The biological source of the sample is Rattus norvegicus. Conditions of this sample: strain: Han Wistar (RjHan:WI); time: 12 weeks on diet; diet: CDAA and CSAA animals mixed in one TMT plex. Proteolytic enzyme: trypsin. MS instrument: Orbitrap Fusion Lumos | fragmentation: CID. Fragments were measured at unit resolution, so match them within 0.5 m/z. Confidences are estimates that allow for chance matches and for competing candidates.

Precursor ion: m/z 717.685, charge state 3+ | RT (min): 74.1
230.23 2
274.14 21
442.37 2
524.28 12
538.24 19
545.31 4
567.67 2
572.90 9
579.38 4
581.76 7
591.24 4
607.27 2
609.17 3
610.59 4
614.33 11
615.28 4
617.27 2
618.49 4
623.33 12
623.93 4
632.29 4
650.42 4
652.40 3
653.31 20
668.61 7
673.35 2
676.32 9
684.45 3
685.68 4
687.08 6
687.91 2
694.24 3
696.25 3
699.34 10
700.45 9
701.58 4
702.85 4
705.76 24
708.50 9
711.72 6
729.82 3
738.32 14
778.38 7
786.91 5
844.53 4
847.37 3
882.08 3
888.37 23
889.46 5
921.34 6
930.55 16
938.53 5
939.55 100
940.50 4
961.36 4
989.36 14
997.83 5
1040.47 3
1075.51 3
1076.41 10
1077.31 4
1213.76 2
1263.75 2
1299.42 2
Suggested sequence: (tmt)-VLHAQC(cam)HSTPDSAEDVR [high, 99%]
Chemical formula: C86[13C]4H144N27[15N]O31S
Share of listed intensity explained: 57%
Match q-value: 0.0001
Source protein: Alpha-2-HS-glycoprotein (Ahsg, P24090)
Position in protein: 127-143
Organism: Rattus norvegicus
Measured neutral mass: 2150.033 Da
Peak annotations: 939.55 [b15++], 888.37 [y8], 274.14 [y2], 538.24 [b7++], 930.55 [b15-H2O++], 989.36 [y9], 738.32 [b11++], 623.33 [b9-H2O++], 1076.41 [y10], 676.32 [y6], 572.90 [b8-H2O++], 581.76 [b8++], 938.53 [b6], 786.91 [y14++], 889.46 [y8 M+1], 579.38 [b3], 1077.31 [y10 M+1], 650.42 [b4], 1075.51 [b7], 882.08 [b14++], 442.37 [b2], 607.27 [y11++], 1263.75 [b9]